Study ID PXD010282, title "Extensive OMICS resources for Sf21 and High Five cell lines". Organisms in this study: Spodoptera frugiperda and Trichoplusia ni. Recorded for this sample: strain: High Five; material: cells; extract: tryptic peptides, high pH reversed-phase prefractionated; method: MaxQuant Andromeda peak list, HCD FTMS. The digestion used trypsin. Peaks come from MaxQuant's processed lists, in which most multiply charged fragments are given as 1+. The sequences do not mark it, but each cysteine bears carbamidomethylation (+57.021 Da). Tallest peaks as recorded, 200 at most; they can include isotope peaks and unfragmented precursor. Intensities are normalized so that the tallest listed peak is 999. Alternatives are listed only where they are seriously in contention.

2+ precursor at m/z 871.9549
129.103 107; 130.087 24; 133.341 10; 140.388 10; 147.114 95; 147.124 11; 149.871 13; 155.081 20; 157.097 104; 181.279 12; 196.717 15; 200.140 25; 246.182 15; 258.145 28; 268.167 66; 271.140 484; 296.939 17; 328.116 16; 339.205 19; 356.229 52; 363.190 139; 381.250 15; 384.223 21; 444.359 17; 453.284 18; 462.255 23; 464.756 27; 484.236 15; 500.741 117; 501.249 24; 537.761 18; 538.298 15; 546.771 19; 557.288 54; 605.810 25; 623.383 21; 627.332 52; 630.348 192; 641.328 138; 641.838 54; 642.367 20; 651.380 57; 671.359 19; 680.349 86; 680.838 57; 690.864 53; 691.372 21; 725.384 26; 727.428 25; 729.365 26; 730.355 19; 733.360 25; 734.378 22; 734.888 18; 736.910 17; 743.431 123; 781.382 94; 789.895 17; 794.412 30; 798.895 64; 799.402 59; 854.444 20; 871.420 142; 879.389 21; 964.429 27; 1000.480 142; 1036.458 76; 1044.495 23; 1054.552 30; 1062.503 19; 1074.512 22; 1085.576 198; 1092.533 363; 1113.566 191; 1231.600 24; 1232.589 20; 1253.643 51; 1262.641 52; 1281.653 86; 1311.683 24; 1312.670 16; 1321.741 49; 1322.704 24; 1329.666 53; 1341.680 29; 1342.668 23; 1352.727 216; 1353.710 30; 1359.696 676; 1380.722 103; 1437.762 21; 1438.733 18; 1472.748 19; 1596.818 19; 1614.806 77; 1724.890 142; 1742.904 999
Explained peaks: 147.114 (y1), 363.190 (y3), 462.255 (y4), 630.348 (y6), 743.431 (y7), 1092.533 (y10), 546.771 (y10++), 1262.641 (y12), 1359.696 (y13), 680.349 (y13++), 1472.748 (y14), 157.097 (b2), 271.140 (b3), 384.223 (b4), 538.298 (b6), 651.380 (b7), 1000.480 (b10), 1113.566 (b11), 1281.653 (b13), 1380.722 (b14), 1596.818 (b16), 130.087 (y1-NH3), 258.145 (y2-H2O), 879.389 (y8-NH3), 1074.512 (y10-H2O), 537.761 (y10-H2O++), 1341.680 (y13-H2O), 129.103 (a2), 356.229 (a4), 1085.576 (a11), 1352.727 (a14), 1742.904 (p), 155.081 (internal-PG), 268.167 (internal-LPG), 381.250 (internal-LPGI)
Leading candidate: GVNLPGIPVDLPAVSEK + a calcium ion in place of two protons (+37.947 Da) (site open), probability 55%; alternatively GVNLPGLPVDLPAVSEK with a calcium ion in place of two protons (+37.947 Da); the site is not settled, probability 35%
These differ only by I and L, which have the same mass.
Precursor neutral mass: 1741.895 Da